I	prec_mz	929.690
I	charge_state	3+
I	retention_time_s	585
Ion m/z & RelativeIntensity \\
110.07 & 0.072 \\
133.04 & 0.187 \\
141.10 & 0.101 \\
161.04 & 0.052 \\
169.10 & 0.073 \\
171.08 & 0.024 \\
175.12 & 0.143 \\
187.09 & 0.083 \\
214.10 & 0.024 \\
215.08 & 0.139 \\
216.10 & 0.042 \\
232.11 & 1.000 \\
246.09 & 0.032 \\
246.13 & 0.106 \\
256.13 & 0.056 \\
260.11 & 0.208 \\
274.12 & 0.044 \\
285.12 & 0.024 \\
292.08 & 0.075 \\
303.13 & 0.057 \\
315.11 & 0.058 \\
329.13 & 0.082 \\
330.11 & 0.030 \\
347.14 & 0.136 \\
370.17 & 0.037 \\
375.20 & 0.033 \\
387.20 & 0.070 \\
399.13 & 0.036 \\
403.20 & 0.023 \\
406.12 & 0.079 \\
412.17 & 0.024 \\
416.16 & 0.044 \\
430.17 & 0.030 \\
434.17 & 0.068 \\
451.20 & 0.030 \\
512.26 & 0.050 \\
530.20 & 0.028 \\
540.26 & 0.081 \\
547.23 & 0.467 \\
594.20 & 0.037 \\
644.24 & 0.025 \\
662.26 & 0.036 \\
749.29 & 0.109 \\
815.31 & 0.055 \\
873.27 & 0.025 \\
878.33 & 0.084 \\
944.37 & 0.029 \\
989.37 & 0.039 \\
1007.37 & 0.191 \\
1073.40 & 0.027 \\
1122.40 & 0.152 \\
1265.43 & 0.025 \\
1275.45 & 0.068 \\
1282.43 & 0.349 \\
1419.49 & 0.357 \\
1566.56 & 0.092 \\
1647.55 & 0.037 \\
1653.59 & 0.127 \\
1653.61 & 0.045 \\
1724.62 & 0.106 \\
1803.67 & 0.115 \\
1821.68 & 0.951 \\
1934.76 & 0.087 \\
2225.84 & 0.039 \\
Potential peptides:
1) C[+57.0215]VSTNMC[+57.0215]IPASFHC[+57.0215]DEESDC[+57.0215]PDR (prob. 0.99)
Chemical formula: C109H167N33O43S5 | Share of listed intensity explained: 84% | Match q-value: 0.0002 | Stretches of unproven order: C1-V2, T4-N5, M6-C7, P21-D22
Marked peaks:
m/z 110.07: immonium H
m/z 133.04: a1
m/z 141.10: int PA-CO
m/z 169.10: int PA
m/z 175.12: y1
m/z 216.10: int TN
m/z 232.11: a2
m/z 246.09: int NM
m/z 256.13: int PAS
m/z 260.11: b2
m/z 292.08: int MC[+57.0215]
m/z 303.13: int STN
m/z 329.13: b3-H2O
m/z 347.14: b3
m/z 370.17: y3-NH3
m/z 387.20: y3
m/z 403.20: int PASF
m/z 406.12: int NMC[+57.0215]
m/z 430.17: b4-H2O
m/z 434.17: int STNM
m/z 530.20: y4-NH3
m/z 540.26: int PASFH
m/z 547.23: y4
m/z 662.26: y5
m/z 749.29: y6
m/z 878.33: y7
m/z 989.37: y8-H2O
m/z 1007.37: y8
m/z 1122.40: y9
m/z 1282.43: y10
m/z 1419.49: y11
m/z 1566.56: y12
m/z 1653.59: y13
m/z 1724.62: y14
m/z 1803.67: y15-H2O
m/z 1821.68: y15
m/z 1934.76: y16
m/z 2225.84: y18

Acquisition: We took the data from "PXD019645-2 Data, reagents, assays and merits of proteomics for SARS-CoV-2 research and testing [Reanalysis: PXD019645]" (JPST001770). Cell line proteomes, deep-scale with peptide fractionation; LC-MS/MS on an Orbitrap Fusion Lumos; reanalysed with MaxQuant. Peptides were produced with trypsin as the protease. Measured on Orbitrap Fusion Lumos.